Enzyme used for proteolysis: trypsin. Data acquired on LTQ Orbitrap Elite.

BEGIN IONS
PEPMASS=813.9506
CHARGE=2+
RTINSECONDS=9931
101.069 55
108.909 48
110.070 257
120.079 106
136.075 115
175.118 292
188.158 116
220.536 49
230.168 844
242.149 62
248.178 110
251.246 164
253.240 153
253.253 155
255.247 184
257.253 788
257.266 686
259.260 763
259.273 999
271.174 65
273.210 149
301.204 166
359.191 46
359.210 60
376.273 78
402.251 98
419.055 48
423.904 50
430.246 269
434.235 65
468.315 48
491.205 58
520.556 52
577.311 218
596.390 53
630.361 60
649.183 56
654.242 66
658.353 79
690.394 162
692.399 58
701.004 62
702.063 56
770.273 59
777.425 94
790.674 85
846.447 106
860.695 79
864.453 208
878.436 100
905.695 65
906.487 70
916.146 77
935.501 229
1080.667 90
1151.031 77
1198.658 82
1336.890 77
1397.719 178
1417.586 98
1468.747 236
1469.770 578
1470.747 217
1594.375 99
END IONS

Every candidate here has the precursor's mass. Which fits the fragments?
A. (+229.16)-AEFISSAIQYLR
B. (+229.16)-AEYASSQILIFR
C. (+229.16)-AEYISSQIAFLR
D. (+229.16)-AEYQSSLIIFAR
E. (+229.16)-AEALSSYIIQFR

A
Matching b and y ions: 9 for A, 3 for B, 3 for C, 3 for D and 3 for E.

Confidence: 99%
Identified fragments:
mz,ion
175.118,y1
692.399,y5
301.204,b1
430.246,b2
577.311,b3
690.394,b4
777.425,b5
864.453,b6
935.501,b7
271.174,y2-NH3
434.235,y3-NH3
846.447,b6-H2O
273.210,a1
402.251,a2
359.191,internal-ISSA
101.069,imm Q
120.079,imm F
136.075,imm Y
230.168,tag ion